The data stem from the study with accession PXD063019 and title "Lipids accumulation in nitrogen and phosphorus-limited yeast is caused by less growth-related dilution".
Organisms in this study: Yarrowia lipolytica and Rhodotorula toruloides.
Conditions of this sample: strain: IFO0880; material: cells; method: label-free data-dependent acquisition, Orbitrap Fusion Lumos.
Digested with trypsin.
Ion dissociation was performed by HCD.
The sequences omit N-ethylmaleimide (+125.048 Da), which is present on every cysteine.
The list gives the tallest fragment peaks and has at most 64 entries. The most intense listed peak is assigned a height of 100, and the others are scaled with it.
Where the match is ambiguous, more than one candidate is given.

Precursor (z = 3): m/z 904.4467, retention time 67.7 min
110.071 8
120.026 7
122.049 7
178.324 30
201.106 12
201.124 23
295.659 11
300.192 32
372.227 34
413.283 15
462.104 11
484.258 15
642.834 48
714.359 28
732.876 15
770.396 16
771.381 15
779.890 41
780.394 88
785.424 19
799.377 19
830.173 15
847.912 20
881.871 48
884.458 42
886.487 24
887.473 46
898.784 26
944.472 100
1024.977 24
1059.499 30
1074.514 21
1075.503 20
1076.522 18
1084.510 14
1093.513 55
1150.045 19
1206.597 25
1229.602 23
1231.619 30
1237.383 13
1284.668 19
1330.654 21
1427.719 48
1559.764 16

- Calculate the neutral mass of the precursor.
  That works out to 2710.318 Da: (m/z − 1.00728) × 3.

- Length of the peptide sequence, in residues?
  The peptide is 23 residues long.

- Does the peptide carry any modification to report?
  No, there is none to report.

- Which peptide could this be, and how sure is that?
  {"SIVLLHACAHNPTGIDPTQEQWR": "almost certain"}

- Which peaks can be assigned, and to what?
  944.472  y7
1093.513  y18^2+
1427.719  y12
642.834  b11^2+
884.458  b16^2+
300.192  b3
1059.499  y8
714.359  y12^2+
898.784  precursor-NH3^3+
1206.597  y20^2+
1024.977  y17^2+
1229.602  y10
201.124  b2
1330.654  y11
1284.668  b11
1150.045  y19^2+
770.396  b14^2+
732.876  b13-H2O^2+
771.381  y13^2+
413.283  b4
1084.510  y18-H2O^2+
110.071  Imm-H

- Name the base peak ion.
  For m/z 944.472, the assignment is y7: the last 7 residues (PTQEQWR), charge 1+.

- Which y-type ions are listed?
  y7, y8, y10, y11, y12, y13, y17, y18, y19 and y20.

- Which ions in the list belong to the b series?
  b2, b3, b4, b11, b14 and b16.

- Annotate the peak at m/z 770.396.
  The signal at m/z 770.396 corresponds to b14^2+, namely the first 14 residues (SIVLLHACAHNPTG), charge 2+.